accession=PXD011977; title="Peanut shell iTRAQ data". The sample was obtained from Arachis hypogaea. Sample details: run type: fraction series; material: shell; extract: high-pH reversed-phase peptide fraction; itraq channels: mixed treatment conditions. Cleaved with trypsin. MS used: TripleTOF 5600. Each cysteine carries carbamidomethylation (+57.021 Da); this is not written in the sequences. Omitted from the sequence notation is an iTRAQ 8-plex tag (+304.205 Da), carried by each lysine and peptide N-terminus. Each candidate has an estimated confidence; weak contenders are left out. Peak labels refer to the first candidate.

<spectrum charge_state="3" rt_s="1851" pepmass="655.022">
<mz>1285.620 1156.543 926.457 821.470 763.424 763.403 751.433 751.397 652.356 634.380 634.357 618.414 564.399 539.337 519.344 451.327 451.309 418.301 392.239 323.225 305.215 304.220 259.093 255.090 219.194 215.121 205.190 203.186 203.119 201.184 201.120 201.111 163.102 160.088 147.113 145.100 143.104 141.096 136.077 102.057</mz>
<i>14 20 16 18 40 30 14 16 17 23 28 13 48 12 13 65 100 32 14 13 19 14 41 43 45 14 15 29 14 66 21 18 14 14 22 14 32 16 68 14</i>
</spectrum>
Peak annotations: {"y1": 451.327, "y5": 821.470, "b1": 392.239, "b3": 652.356, "b4": 751.433, "b3-H2O": 634.357, "imm(Y)": 136.077, "intact tag": 305.215}
Sequence: SPYVIFMPEGSK
Est. probability: 0.90
Modifications: only the fixed ones
Molecular formula: C77[13C]14H143N19[15N]2O24S
Theoretical neutral mass: 1962.0746 Da
Cleavages seen: 5 of 11
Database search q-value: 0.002
Observed mass: 1962.044 Da
Order taken from the database: P2-Y3, I5-M7, P8-S11